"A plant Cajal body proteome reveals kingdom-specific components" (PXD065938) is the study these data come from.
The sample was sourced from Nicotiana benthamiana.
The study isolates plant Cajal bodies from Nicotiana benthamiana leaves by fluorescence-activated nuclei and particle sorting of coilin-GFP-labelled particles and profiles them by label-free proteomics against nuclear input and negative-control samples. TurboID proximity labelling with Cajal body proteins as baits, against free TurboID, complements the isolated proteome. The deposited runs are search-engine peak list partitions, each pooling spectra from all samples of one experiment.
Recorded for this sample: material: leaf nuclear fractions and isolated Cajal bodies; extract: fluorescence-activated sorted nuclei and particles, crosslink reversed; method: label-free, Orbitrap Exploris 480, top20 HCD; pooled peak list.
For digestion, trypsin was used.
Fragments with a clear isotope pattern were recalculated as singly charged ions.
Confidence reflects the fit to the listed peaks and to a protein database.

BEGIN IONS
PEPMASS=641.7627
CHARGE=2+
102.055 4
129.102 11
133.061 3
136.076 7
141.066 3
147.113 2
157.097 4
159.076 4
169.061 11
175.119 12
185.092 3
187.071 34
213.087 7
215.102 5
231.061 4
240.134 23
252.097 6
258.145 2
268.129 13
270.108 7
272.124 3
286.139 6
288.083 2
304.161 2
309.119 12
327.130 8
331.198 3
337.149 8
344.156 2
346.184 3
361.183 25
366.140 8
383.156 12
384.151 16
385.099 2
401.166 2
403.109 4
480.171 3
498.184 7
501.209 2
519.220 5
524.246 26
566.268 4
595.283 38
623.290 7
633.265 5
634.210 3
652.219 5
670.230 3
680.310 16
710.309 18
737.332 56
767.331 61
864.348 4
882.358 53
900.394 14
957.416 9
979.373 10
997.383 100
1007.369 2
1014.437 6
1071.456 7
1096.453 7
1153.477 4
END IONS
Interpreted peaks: 175.12 = y1 +R, 304.16 = y2 +E, 361.18 = y3 +G, 524.25 = y4 +Y, 595.28 = y5 +A, 710.31 = y6 +D, 767.33 = y7 +G, 882.36 = y8 +D, 997.38 = y9 +D, 1096.45 = y10 +V, 1153.48 = y11 +G, 187.07 = b2 +EG, 286.14 = b3 +V, 401.17 = b4 +D, 344.16 = y3-NH3, 864.35 = y8-H2O, 169.06 = b2-H2O, 268.13 = b3-H2O, 383.16 = b4-H2O, 498.18 = b5-H2O, 670.23 = b7-H2O, 102.06 = a1, 159.08 = a2, 258.15 = a3, 129.10 = int. GV-CO, 157.10 = int. GV, 215.10 = int. VD, 231.06 = int. DD, 272.12 = int. GVD, 288.08 = int. DDG, 403.11 = int. DDGD, 136.08 = immonium Y
Call: EGVDDGDAYGER (99%)
Mods: none | Molecular formula: C51H75N15O24 | Precursor mass error: -0.1 ppm | Intensity explained: 65% | Measured neutral mass: 1281.511 Da